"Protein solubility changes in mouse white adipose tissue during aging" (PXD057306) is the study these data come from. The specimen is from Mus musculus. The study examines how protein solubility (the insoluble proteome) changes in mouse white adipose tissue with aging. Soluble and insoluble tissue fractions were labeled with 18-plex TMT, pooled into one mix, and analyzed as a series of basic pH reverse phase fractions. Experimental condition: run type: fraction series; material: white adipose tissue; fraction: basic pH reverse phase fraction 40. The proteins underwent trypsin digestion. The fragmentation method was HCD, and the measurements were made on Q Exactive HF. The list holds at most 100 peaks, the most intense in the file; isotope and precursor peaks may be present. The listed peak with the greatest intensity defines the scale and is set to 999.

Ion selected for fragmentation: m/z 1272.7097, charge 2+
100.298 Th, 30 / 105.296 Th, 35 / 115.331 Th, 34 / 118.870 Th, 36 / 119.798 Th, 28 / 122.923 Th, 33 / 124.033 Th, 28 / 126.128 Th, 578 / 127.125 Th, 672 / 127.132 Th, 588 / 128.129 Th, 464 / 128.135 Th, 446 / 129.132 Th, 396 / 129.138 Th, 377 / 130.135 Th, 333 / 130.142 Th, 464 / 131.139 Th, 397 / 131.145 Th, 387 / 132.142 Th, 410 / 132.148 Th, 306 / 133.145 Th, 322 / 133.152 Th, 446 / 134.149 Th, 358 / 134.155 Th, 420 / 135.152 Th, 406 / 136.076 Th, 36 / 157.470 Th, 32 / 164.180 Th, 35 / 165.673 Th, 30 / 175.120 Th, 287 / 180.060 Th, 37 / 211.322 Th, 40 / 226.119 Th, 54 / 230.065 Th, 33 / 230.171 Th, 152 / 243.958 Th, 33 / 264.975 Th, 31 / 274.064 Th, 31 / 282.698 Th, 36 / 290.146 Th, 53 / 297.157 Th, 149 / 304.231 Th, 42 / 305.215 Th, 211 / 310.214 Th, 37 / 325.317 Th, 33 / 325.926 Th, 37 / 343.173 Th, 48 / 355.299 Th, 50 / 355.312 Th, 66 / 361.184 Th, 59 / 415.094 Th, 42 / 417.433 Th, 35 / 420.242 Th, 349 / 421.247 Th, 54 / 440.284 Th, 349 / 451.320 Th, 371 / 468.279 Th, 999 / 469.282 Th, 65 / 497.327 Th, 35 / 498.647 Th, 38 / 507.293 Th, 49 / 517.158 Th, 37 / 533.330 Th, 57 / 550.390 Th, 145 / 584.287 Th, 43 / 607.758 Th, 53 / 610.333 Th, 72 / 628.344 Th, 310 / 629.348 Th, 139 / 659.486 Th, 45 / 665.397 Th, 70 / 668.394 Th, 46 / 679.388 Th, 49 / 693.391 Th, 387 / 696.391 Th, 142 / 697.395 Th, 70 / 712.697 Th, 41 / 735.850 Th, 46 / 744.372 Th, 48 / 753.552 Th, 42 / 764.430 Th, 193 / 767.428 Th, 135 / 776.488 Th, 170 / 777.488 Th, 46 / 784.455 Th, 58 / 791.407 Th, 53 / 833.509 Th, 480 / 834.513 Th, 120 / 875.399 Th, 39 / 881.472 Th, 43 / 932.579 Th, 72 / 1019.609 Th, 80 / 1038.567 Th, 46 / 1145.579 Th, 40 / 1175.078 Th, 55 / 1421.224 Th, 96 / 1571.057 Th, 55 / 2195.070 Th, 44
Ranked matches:
* (tmtpro)-YPQAPIVMGYTSVGPEVK(tmtpro): very high
Modifications: a TMTpro tag on the N-terminus and a TMTpro tag on K18
Mass error: +3.7 ppm
Backbone bonds with an ion: 9 of 17
Source protein: Aldehyde oxidase 1 (Aox1, O54754)
Protein positions: 258-275
Neutral mass: 2543.405 Da
Labelled peaks: 126.128 reporter, 127.125 reporter, 127.132 reporter, 128.129 reporter, 128.135 reporter, 129.132 reporter, 129.138 reporter, 130.135 reporter, 130.142 reporter, 131.139 reporter, 131.145 reporter, 132.142 reporter, 132.148 reporter, 133.145 reporter, 133.152 reporter, 134.149 reporter, 134.155 reporter, 135.152 reporter, 136.076 Y immonium, 226.119 internal PQ, 297.157 internal PQA, 305.215 intact tag, 310.214 internal PIV, 440.284 a(1), 451.320 y(1), 468.279 b(1), 469.282 b(1) iso1, 507.293 internal PQAPI, 550.390 y(2), 665.397 a(3), 693.391 b(3), 764.430 b(4), 776.488 y(4), 777.488 y(4) iso1, 833.509 y(5), 834.513 y(5) iso1, 932.579 y(6), 1019.609 y(7)